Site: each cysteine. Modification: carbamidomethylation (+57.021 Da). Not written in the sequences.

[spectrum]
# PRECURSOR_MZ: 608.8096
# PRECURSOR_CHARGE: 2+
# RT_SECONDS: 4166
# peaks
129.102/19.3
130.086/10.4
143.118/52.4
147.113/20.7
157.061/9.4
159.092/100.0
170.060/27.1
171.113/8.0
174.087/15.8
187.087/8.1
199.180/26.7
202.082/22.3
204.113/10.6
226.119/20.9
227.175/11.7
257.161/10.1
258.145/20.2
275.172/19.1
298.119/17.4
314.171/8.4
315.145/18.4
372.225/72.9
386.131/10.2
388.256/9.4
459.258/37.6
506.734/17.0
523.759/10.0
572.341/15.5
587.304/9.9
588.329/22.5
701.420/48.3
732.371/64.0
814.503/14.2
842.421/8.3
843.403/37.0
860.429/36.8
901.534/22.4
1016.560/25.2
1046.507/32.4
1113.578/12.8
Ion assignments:
  147.113 y1 +K
  275.172 y2 +Q
  372.225 y3 +P
  459.258 y4 +S
  572.341 y5 +L
  732.371 y6 +C
  860.429 y7 +Q
  1046.507 y8 +W
  523.759 y8 2+
  171.113 b2 +GI
  129.102 y1-H2O
  130.086 y1-NH3
  257.161 y2-H2O
  258.145 y2-NH3
  842.421 y7-H2O
  843.403 y7-NH3
  143.118 a2
  226.119 internal-PQ
  315.145 internal-WQ
  159.092 W immonium
Best hit: GIWQCLSPQK
How sure: 99%
Modifications: only the fixed ones; Formula: C54H85N15O15S; Precursor error: -2.0 ppm; Intensity explained: 64%; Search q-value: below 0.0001; Species: Homo sapiens; Neutral mass: 1215.605 Da; Residues whose order the peaks leave open: G1-I2
Looks chimeric with: NSDSILEAIQK, 2+, precursor 609.32. Ions: b2 202.082, y3 388.256, y6 701.420, y7 814.503, y8 901.534, y9 1016.560

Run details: The sample was prepared from Homo sapiens. Sample details: material: retinal pigment epithelium, organelle-enriched fraction; clinical group: no AMD (Minnesota Grading System stage 1). Proteins were subjected to digestion with trypsin. Instrument for these spectra: Orbitrap Fusion Lumos.